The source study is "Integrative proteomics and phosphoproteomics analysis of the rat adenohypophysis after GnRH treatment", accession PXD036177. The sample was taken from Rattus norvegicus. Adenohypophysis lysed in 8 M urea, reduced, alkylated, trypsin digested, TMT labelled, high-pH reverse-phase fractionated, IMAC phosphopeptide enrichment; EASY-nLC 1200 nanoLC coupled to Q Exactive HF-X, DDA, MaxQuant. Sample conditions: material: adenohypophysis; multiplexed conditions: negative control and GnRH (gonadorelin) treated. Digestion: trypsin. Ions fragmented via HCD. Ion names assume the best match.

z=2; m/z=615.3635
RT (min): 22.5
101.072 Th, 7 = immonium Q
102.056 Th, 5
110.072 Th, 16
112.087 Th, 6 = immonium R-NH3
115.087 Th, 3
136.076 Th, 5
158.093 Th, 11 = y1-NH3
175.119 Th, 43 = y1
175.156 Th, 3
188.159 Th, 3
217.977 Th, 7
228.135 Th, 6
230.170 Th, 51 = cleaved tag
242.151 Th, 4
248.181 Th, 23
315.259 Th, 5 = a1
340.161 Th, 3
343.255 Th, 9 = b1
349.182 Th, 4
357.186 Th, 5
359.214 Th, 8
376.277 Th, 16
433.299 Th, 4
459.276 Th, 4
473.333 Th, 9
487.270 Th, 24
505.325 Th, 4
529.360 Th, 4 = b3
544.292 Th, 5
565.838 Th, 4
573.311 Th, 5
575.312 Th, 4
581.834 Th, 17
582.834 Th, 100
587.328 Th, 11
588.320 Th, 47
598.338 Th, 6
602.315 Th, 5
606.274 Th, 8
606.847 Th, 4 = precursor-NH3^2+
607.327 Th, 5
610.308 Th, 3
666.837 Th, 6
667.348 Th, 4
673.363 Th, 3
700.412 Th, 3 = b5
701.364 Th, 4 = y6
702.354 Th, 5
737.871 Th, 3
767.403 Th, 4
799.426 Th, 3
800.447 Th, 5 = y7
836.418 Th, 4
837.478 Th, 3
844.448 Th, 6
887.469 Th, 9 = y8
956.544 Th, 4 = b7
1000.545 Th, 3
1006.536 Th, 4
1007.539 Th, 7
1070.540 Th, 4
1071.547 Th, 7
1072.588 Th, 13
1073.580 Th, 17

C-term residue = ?
Residue: arginine (R).

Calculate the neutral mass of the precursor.
1228.712 Da, found by subtracting 1.00728 from the m/z and multiplying the difference by 2.

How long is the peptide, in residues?
It has 9 residues.

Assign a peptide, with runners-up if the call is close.
[+229.1629]-LSVGNQQVR
Match probability: 99%

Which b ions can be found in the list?
b1, b3, b5 and b7.

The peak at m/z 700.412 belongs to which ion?
The ion at m/z 700.412 is b5, corresponding to the first 5 residues (LSVGN), charge 1+.

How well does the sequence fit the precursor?
Calculated m/z 615.3618 implies an error of +2.7 ppm.

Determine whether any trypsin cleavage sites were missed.
No missed cleavages.